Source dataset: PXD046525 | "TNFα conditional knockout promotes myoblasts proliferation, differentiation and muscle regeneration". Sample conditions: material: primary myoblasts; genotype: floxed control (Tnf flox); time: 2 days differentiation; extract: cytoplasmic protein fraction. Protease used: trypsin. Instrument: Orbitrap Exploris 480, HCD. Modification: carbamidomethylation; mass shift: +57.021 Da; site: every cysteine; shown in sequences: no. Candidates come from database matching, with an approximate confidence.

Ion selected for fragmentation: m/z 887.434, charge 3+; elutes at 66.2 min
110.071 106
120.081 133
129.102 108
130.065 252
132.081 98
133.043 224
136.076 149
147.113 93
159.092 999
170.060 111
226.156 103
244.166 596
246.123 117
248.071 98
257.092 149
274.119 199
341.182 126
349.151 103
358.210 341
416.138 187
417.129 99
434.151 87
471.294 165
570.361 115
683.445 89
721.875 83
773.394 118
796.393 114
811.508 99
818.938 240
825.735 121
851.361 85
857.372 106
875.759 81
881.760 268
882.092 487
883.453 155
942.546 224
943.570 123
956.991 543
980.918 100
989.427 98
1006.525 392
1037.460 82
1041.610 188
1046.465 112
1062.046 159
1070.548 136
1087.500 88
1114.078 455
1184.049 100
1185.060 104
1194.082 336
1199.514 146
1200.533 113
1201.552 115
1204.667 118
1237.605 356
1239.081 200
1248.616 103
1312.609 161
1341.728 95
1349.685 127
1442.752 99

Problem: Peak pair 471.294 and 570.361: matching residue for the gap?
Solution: The difference is 99.067, which corresponds to valine (V), residue mass 99.068.

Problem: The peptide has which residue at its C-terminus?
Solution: K, that is, lysine.

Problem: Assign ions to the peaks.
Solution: y1+ = 147.113; y2+ = 244.166; y3+ = 358.210; y4+ = 471.294; y5+ = 570.361; y6+ = 683.445; y7+ = 811.508; y8+ = 942.546; y9+ = 1041.610; y10+ = 1204.667; y11+ = 1341.728; y14++ = 818.938; y15++ = 883.453; y16++ = 956.991; y17++ = 1006.525; y18++ = 1070.548; y19++ = 1114.078; y20++ = 1194.082; y20+++ = 796.393; y21++ = 1237.605; b2+ = 274.119; b3+ = 434.151; b16++ = 989.427; y1-H2O+ = 129.102; y2-H2O+ = 226.156; y3-NH3+ = 341.182; y18-NH3++ = 1062.046; b3-H2O+ = 416.138; b14-NH3++ = 851.361; b16-NH3++ = 980.918; b17-NH3++ = 1037.460; b20-NH3++ = 1200.533; a2+ = 246.123; precursor-NH3+++ = 881.760; internal-SC = 248.071; imm H = 110.071; imm F = 120.081; imm C(cam) = 133.043; imm Y = 136.076; imm W = 159.092; precursor-NH3+++ 13C = 882.092

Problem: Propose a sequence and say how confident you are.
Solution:
- WSCSQVFEGHTHYVMQIVINPK (firm)